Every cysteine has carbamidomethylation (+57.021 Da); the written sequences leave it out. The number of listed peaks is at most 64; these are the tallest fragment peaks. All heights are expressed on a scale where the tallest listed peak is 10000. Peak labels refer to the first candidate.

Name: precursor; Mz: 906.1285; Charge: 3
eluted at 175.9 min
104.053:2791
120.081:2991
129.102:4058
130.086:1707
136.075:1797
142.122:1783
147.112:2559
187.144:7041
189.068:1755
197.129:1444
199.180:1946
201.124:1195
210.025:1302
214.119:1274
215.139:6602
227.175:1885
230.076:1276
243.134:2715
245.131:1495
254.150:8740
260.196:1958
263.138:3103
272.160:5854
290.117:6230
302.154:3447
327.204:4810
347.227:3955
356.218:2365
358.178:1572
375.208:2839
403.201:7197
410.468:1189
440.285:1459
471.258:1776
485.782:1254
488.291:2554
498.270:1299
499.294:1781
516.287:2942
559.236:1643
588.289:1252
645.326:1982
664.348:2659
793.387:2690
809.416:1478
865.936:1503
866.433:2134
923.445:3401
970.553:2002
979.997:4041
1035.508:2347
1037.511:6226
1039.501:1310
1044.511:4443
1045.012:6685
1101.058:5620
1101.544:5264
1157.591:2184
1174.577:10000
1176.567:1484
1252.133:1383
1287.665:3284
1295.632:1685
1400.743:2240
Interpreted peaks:
104.053	immonium M
129.102	y1-H2O
130.086	y1-NH3
147.112	y1
187.144	a2
189.068	int(GM)
197.129	b2-H2O
199.180	int(LL-CO)
201.124	int(SL)
215.139	b2
227.175	int(LL)
230.076	int(DN)
243.134	int(LE)
245.131	int(ML)
254.150	b3-H2O
260.196	y2
272.160	b3
290.117	int(TGM)
302.154	int(GML)
347.227	y3
356.218	int(LLE)
375.208	a4
403.201	b4
488.291	a5
498.270	b5-H2O
516.287	b5
664.348	y6
793.387	y7
865.936	y15^2+
866.433	y15^2+ iso1
923.445	y16^2+
979.997	y17^2+
1035.508	y18-H2O^2+
1037.511	y9
1044.511	y18^2+
1045.012	y18^2+ iso1
1101.058	y19^2+
1157.591	y20^2+
1174.577	y10
1176.567	b21-H2O^2+
1287.665	y11
1400.743	y12
What it could be:
- ITGMLLEIDNSELLHMLESTESLK (prob. 0.99)
Mods: none; Monoisotopic mass: 2715.3711 Da; Mass error: -2.7 ppm; Residues whose order the peaks leave open: I1-T2, N10-E12, M16-L17, S19-E21

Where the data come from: Species sampled: Dreissena rostriformis bugensis. Sample details: material: digestive gland. Digested with trypsin. The measurements were made on Q Exactive HF-X.